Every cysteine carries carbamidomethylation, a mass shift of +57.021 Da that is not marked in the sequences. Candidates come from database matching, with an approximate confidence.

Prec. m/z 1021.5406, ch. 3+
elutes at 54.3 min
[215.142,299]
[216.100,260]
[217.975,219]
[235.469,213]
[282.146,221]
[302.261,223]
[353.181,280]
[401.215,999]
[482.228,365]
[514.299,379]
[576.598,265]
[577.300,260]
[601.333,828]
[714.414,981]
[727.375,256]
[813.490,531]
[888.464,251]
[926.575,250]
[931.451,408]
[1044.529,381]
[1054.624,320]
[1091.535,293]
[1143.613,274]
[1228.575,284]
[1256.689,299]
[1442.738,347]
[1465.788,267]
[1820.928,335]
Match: QAVAELDFGLVVTYNWDSQLVLSLPER
Match confidence: near certain, 99%
Backbone bonds with an ion: 14 of 26 | Protein's organism: Equus caballus
Annotation:
y3: 401.22
y4: 514.30
y5: 601.33
y6: 714.41
y7: 813.49
y8: 926.58
y9: 1054.62
y11: 1256.69
y12: 1442.74
y15: 1820.93
b7: 727.38
b9: 931.45
b10: 1044.53
b11: 1143.61
b3-NH3: 282.15
b4-NH3: 353.18
b5-NH3: 482.23
int. SQ: 216.10

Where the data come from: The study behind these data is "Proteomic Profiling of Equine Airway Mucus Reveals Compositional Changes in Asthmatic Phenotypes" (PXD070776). Species of origin: Equus caballus. Recorded for this sample: material: airway mucus from bronchoalveolar lavage fluid; extract: Alcian Blue precipitated mucus pellet, FASP tryptic digest. The proteins had been digested by trypsin. Acquisition details: instrument Q Exactive HF, fragmentation HCD.